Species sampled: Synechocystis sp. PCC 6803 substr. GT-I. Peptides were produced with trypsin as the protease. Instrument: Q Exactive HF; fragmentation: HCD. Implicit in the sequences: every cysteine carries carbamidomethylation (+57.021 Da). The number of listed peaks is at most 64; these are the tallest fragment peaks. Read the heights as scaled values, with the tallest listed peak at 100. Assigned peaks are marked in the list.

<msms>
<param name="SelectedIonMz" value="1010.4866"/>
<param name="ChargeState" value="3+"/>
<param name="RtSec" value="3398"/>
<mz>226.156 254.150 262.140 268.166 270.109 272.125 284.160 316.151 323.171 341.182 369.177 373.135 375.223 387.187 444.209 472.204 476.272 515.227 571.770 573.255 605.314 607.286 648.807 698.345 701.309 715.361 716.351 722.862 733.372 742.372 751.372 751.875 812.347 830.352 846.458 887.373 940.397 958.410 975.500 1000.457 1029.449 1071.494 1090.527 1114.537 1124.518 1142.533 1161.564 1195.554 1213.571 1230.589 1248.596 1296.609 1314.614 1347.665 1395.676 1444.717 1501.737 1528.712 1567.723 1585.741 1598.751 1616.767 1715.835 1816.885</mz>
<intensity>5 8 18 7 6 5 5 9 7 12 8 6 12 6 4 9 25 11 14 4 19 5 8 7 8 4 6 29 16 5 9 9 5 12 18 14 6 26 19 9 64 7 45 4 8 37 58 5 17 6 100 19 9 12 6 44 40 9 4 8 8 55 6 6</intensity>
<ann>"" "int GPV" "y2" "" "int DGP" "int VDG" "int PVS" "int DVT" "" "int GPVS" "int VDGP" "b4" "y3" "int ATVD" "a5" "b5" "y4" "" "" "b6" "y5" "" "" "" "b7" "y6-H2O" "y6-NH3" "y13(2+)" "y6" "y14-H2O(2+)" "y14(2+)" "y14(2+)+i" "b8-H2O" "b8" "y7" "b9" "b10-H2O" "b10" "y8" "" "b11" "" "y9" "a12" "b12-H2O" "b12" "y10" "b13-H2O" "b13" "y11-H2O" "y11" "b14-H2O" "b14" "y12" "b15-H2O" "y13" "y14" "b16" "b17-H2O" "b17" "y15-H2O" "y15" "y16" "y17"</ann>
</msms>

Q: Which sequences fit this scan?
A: AAN[Deamidated]DVTQEGAAIATVDGPVSADELQETLDK
Posterior probability: 95%

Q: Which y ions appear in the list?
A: y2, y3, y4, y5, y6, y7, y8, y9, y10, y11, y12, y13, y14, y15, y16 and y17.